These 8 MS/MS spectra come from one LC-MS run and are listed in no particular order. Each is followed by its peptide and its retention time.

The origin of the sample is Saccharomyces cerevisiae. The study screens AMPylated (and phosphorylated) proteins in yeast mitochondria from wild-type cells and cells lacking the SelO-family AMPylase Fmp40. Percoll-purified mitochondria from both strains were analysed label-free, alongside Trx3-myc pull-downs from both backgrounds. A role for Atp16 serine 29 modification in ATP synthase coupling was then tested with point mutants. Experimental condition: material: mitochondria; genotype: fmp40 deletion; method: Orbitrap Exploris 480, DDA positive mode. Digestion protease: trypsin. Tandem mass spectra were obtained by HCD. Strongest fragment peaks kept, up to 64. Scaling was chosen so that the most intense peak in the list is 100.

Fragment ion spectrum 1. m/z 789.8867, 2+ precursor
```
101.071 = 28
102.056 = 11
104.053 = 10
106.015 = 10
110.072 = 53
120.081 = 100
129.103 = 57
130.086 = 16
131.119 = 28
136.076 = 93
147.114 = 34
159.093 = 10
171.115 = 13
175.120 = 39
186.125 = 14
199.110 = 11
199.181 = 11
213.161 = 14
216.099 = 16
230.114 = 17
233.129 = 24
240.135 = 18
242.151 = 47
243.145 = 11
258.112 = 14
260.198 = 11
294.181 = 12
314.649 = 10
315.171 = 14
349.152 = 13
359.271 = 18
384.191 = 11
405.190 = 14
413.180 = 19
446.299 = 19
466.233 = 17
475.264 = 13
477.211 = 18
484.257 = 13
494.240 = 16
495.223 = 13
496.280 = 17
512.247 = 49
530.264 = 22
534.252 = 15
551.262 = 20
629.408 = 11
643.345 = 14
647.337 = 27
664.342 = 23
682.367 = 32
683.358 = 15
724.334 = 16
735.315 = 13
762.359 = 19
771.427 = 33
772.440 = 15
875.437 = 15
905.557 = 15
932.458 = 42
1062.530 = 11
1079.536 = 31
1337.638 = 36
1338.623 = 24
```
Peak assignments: 120.081 [F immonium], 129.103 [y1-H2O], 242.151 [b2], 932.458 [y8], 1337.638 [y11], 147.114 [y1], 1079.536 [y9], 101.071 [Q immonium], 647.337 [y5], 762.359 [y6], 724.334 [y12-H2O²⁺], 130.086 [y1-NH3], 875.437 [y7], 534.252 [y4], 405.190 [y3], 102.056 [E immonium]
Leading candidate: IQEEFGLDLEEEK
How sure: high
Competing matches: none found
RT (min): 53.8

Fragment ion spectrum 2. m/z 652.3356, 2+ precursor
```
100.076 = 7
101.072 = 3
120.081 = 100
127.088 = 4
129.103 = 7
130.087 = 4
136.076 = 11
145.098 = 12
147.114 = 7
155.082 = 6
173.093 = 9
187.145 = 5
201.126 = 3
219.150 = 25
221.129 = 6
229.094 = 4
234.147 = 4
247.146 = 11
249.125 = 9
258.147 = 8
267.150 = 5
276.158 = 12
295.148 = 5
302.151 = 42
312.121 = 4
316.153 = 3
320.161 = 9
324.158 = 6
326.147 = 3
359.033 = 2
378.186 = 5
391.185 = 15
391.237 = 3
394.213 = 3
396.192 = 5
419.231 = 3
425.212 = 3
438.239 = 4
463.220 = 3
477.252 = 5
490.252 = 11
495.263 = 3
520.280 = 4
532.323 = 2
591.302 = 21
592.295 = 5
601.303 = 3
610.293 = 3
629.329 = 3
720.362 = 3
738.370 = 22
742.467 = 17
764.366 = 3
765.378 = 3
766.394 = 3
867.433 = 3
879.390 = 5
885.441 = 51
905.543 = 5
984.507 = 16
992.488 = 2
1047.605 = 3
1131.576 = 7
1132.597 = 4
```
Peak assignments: 120.081 [F immonium], 885.441 [y7], 302.151 [b3-H2O], 219.150 [internal FV-CO], 738.370 [y6], 591.302 [y5], 984.507 [y8], 391.185 [y3], 145.098 [a2], 276.158 [y2], 247.146 [internal FV], 490.252 [y4], 320.161 [b3], 173.093 [b2], 249.125 [internal TF], 258.147 [y2-H2O], 147.114 [y1], 129.103 [y1-H2O], 1131.576 [y9], 221.129 [internal TF-CO], 155.082 [b2-H2O], 295.148 [internal FF], 396.192 [internal FFT], 378.186 [internal FFT-H2O], 267.150 [internal FF-CO], 130.087 [y1-NH3], 201.126 [internal TV], 391.237 [a4], 316.153 [internal TVD], 867.433 [y7-H2O], 419.231 [b4], 463.220 [internal FTVD], 394.213 [internal FVF], 720.362 [y6-H2O], 495.263 [internal TFVF]
Leading candidate: ATFVFFTVDEK
How sure: high
Competing matches: none found
RT (min): 70.1

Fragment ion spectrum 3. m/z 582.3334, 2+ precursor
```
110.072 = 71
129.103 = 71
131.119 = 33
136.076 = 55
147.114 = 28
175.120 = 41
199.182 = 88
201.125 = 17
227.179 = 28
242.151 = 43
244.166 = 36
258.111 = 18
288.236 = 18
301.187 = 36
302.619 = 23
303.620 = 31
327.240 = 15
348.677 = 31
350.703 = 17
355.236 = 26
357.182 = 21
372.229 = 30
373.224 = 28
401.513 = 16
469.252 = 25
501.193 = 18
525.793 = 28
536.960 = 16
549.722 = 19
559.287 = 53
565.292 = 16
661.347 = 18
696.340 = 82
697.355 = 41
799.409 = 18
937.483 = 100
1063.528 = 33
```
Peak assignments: 937.483 [y9], 199.182 [a2], 696.340 [y6], 110.072 [H immonium], 559.287 [y5], 242.151 [internal IGA], 175.120 [y1], 348.677 [y6²⁺], 373.224 [y3], 525.793 [y10²⁺], 227.179 [b2], 355.236 [b4], 469.252 [y9²⁺], 327.240 [a4]
Leading candidate: IIGAIHGEPTR
How sure: high
Competing matches: none found
RT (min): 15.7

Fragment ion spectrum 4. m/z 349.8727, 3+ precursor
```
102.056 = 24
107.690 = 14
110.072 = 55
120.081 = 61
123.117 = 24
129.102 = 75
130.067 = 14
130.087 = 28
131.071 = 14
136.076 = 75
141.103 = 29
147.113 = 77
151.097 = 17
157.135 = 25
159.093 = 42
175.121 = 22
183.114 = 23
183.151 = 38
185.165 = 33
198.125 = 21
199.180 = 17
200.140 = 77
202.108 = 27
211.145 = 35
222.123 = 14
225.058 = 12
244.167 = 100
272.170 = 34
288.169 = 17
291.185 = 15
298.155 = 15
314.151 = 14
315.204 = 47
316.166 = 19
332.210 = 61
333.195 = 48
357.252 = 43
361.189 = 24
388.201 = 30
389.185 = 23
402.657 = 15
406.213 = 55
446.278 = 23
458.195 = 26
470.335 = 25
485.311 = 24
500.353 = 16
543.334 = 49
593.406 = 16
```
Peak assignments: 147.113 [y1], 129.102 [y1-H2O], 136.076 [Y immonium], 406.213 [b3], 543.334 [y4], 333.195 [y2], 159.093 [W immonium], 272.170 [y4²⁺], 388.201 [b3-H2O], 130.087 [y1-NH3], 446.278 [y3], 389.185 [b3-NH3], 316.166 [y2-NH3]
Leading candidate: KYNVPLWK
How sure: high
Competing matches: none found
RT (min): 36.2

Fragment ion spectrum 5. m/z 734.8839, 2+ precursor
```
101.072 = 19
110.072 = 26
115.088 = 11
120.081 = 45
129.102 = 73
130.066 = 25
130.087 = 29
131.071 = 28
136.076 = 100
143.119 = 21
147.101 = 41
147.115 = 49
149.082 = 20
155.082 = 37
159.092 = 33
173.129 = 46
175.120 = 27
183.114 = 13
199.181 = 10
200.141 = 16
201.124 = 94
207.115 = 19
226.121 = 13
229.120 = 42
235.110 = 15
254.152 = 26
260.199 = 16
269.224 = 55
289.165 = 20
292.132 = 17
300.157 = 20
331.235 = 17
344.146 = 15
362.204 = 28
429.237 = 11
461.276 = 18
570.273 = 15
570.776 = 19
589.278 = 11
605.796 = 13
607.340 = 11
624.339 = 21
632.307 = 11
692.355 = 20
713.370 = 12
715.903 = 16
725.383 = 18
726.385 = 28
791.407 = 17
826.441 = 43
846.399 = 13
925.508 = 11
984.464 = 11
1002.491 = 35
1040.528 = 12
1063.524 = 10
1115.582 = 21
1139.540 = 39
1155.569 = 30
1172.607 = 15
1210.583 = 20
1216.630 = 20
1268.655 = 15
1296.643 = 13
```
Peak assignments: 136.076 [Y immonium], 201.124 [b2], 129.102 [y1-H2O], 147.115 [y1], 173.129 [a2], 826.441 [y7], 1155.569 [y10], 130.087 [y1-NH3], 726.385 [parent-NH3²⁺], 362.204 [y3], 624.339 [y5], 461.276 [y4], 725.383 [y6], 1268.655 [y11], 344.146 [internal LDD], 183.114 [b2-H2O], 1040.528 [y9], 429.237 [b4], 925.508 [y8]
Leading candidate: LSLDDVTTYVNTK
How sure: high
Competing matches: none found
RT (min): 57.4

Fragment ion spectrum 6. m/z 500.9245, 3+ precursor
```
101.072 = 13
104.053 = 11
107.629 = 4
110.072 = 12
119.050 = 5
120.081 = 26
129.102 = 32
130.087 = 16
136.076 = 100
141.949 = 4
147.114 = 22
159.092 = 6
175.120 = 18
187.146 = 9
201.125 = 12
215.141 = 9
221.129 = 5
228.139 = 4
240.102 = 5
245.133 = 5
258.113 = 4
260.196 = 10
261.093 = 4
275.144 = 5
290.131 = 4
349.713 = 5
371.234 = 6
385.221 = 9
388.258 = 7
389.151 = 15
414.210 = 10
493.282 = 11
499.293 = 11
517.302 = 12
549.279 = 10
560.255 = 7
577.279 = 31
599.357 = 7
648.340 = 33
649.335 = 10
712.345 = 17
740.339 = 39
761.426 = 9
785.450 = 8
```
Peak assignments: 136.076 [Y immonium], 740.339 [b5], 648.340 [y5], 129.102 [y1-H2O], 577.279 [b4], 147.114 [y1], 712.345 [a5], 130.087 [y1-NH3], 389.151 [internal MEQ], 101.072 [a1], 517.302 [y4], 104.053 [M immonium], 499.293 [y4-H2O], 549.279 [a4], 260.196 [y2], 414.210 [b3], 761.426 [y6], 560.255 [b4-NH3], 388.258 [y3], 371.234 [y3-NH3], 245.133 [internal LM], 261.093 [internal ME]
Leading candidate: QREYYLMEQLK
How sure: high
Competing matches: none found
RT (min): 41.5

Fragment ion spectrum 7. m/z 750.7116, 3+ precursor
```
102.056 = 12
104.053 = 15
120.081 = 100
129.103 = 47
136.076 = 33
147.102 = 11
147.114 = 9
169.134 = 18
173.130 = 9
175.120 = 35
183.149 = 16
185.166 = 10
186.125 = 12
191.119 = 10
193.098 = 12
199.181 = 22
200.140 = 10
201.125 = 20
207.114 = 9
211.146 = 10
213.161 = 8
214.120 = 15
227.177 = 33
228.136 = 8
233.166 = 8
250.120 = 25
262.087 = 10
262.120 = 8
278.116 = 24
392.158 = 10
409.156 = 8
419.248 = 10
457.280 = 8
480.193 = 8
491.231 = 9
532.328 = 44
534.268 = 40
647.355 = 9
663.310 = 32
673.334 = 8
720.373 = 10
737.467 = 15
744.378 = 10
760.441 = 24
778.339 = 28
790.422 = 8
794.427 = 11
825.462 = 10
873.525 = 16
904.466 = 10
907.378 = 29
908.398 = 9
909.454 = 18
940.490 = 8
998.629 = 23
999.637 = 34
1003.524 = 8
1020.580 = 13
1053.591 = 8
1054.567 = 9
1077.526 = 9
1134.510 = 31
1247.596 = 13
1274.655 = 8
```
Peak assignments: 120.081 [F immonium], 534.268 [y4], 175.120 [y1], 136.076 [Y immonium], 663.310 [y5], 1134.510 [y9], 907.378 [y7], 778.339 [y6], 250.120 [a2], 278.116 [b2], 1247.596 [y10], 102.056 [E immonium], 392.158 [b3], 491.231 [b4], 1003.524 [b9], 673.334 [b6-H2O]
Leading candidate: NYNVSLVNVLNLEDEPFDR
How sure: high
Competing matches: none found
RT (min): 85.6

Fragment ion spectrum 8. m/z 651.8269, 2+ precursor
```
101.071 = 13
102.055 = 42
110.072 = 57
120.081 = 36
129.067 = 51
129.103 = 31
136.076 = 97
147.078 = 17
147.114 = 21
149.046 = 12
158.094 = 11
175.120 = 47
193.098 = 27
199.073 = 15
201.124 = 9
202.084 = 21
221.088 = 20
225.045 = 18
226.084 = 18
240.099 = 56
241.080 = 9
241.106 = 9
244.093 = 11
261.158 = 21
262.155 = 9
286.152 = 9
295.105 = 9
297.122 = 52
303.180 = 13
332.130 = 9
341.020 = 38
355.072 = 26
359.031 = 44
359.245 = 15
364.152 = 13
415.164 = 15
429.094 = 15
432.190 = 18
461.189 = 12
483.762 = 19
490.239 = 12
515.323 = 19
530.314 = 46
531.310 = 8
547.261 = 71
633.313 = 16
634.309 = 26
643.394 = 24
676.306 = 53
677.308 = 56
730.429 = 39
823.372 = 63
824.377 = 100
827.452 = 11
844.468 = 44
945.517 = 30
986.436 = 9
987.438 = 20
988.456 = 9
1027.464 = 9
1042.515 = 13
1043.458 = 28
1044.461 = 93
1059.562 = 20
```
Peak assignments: 175.120 [y1], 530.314 [y4], 844.468 [y7], 102.055 [a1], 730.429 [y6], 945.517 [y8], 643.394 [y5], 1059.562 [y9], 226.084 [b2-H2O], 303.180 [y2], 101.071 [Q immonium], 827.452 [y7-NH3], 158.094 [y1-NH3], 244.093 [b2], 286.152 [y2-NH3]
Leading candidate: ENNTNSINLQR
How sure: high
Competing matches: none found
Probable second peptide in the scan: EQGYFEGNNSR/2 at m/z 650.78, with 262.155 [y2], 490.239 [y4], 547.261 [y5], 676.306 [y6], 823.372 [y7], 986.436 [y8], 1043.458 [y9]
RT (min): 17.2